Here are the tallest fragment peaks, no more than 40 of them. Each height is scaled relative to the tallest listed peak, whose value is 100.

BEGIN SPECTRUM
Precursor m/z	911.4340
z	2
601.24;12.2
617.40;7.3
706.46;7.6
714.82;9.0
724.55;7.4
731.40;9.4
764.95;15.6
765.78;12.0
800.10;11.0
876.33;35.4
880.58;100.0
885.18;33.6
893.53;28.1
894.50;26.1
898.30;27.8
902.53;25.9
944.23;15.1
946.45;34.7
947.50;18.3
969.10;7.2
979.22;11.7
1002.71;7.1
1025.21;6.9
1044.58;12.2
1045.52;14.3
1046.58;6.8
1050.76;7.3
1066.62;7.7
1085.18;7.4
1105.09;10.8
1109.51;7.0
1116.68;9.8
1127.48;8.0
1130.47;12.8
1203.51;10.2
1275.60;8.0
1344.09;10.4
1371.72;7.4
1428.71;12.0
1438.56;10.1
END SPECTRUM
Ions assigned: 617.40 [y5], 731.40 [y6 +N], 946.45 [y8 +TN], 1045.52 [y9 +V], 1116.68 [y10 +A], 1203.51 [y11 +S], 1371.72 [y13 +PA], 1428.71 [y14 +G], 714.82 [y14 2+], 876.33 [b9], 601.24 [b6-H2O], 902.53 [precursor-H2O 2+], 947.50 [y8 isotope], 1046.58 [y9 isotope]
Candidate: EYTGPASAVTNNNIQDK [99%]
Elemental formula: C76H120N22O30
Mass error: -0.3 ppm
Share of listed intensity explained: 34%
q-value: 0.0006

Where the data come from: In terms of species, the sample is from Arabidopsis thaliana. Digestion: trypsin. Instrument = LTQ Orbitrap Velos. Fragment masses are of low resolution, good to about 0.5 m/z.